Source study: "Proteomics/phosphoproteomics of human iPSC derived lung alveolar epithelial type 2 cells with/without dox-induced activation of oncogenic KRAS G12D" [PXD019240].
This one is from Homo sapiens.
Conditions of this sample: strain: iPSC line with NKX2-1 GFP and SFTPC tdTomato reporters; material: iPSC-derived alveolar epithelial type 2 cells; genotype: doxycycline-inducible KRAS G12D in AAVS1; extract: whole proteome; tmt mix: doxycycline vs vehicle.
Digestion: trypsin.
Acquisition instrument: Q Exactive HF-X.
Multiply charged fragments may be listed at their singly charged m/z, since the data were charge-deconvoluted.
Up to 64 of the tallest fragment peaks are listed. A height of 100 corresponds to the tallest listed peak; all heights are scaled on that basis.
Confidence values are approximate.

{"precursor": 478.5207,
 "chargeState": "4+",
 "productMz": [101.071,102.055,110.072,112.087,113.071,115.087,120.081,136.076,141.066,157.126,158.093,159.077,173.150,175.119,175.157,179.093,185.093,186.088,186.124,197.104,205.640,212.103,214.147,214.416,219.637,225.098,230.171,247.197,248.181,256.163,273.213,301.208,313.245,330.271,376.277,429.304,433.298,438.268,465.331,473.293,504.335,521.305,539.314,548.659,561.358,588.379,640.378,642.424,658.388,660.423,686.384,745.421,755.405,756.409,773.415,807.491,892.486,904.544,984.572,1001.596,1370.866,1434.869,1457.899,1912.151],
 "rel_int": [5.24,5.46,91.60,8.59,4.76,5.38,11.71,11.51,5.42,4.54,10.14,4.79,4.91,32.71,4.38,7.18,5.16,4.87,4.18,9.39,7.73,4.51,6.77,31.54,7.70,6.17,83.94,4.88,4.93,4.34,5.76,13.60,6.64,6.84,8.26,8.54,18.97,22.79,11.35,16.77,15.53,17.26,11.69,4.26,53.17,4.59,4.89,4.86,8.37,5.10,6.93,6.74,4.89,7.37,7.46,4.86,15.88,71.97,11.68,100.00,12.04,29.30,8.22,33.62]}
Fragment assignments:
175.119	y1 +R
807.491	y5
904.544	y6 +P
1001.596	y7 +P
301.208	b1 +(tmt)-A
438.268	b2 +H
219.637	b2++
539.314	b3 +T
686.384	b4 +F
773.415	b5 +S
158.093	y1-NH3
984.572	y7-NH3
521.305	b3-H2O
755.405	b5-H2O
273.213	a1
658.388	a4
745.421	a5
185.093	PS internal
197.104	SH-CO internal
225.098	SH internal
110.072	immonium H
112.087	immonium R-NH3
120.081	immonium F
230.171	intact tag
Assignment: (tmt)-AHTFSHPPSSTK(tmt)R
How sure: secure
Modifications: a TMT 6/10/11-plex tag on the N-terminus and a TMT 6/10/11-plex tag on K12; Calculated mass: 1910.0528 Da; Backbone bonds with an ion: 9 of 12; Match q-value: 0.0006; Protein: TBC1 domain family member 4 (TBC1D4, O60343); Residues: 640-652; Protein's organism: Homo sapiens; Measured neutral mass: 1910.054 Da